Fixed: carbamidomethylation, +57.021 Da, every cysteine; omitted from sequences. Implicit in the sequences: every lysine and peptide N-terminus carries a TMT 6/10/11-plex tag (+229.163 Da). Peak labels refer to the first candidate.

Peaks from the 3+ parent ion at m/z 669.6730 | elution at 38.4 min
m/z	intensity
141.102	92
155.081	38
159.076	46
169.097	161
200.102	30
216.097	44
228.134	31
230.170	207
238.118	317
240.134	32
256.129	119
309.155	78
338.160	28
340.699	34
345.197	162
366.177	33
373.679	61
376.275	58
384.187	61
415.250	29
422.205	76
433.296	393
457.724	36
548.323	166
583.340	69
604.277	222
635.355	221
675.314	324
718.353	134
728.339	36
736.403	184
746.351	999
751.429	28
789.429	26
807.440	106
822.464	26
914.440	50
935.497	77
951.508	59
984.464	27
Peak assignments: 376.28 = y1 +K; 433.30 = y2 +G; 548.32 = y3 +D; 635.36 = y4 +S; 736.40 = y5 +T; 807.44 = y6 +A; 935.50 = y8 +GA; 345.20 = b1 +N[+0.9840]; 604.28 = b4 +GSD; 675.31 = b5 +A; 746.35 = b6 +A; 914.44 = b8 +PA; 789.43 = y6-H2O; 728.34 = b6-H2O; 718.35 = a6; 141.10 = int(AP-CO); 159.08 = int(AS); 169.10 = int(AP); 200.10 = int(AGA); 216.10 = int(SAG); 238.12 = int(PAS-H2O); 240.13 = int(AAP); 256.13 = int(PAS); 384.19 = int(PASAG); 230.17 = intact tag
ID: N[+0.9840]GSDAAPASAGAATSDGK
Chance of being right: 99%
Mods: deamidation on N1; Calculated mass: 2005.9958 Da; Mass error: +0.7 ppm; Bond coverage: 12 of 17; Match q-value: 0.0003; Source protein: Coronin (coro, A0A0B4KEJ7); Position in protein: 498-515

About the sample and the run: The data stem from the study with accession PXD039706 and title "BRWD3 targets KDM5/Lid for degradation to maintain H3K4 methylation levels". The sample was taken from Drosophila melanogaster. Recorded for this sample: material: embryos; time: 18-24 h after egg laying; extract: anti-HA immunoprecipitation; mixed conditions: BRWD3-HA IP and Oregon-R control IP, 3 replicates each. The sample was digested using trypsin. Spectra were acquired by HCD fragmentation; the instrument was Orbitrap Fusion.